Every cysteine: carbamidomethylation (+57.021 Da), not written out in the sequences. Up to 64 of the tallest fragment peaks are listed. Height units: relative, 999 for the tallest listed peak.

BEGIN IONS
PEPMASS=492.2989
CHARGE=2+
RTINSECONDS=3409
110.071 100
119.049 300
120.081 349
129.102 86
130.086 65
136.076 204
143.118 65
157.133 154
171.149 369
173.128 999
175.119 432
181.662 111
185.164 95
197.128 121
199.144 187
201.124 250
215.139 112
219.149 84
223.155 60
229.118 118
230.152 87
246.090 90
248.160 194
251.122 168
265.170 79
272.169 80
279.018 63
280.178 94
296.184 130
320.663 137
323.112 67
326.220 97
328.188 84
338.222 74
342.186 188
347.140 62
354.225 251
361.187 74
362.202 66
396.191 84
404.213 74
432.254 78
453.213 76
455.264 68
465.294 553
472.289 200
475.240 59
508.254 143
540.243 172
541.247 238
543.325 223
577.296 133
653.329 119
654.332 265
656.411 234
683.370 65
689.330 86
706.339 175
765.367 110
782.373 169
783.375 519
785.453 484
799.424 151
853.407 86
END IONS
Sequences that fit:
  VVEIAPTVR 0.99
Formula: C44H78N12O13; Theoretical neutral mass: 982.5811 Da; Precursor error: +2.1 ppm; Bonds covered: 5 of 8; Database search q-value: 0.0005; Protein's organism: Mycobacterium tuberculosis; Neutral mass: 982.583 Da; Residues the ladder does not order: P6-V8
Fragment matches:
  175.119 y1
  472.289 y4
  543.325 y5
  272.169 y5(2+)
  656.411 y6
  785.453 y7
  199.144 b2
  328.188 b3
  455.264 y4-NH3
  171.149 a2
Probable co-eluting peptide: SLELSYDR [z=2] - b2 201.124, y3 453.213, y4 540.243, y5 653.329, y6 782.373

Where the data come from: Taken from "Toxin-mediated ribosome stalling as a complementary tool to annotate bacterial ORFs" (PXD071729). Organism(s): Mycobacterium tuberculosis H37Rv. Protease used: trypsin. Measurements were performed with Orbitrap Eclipse as the instrument.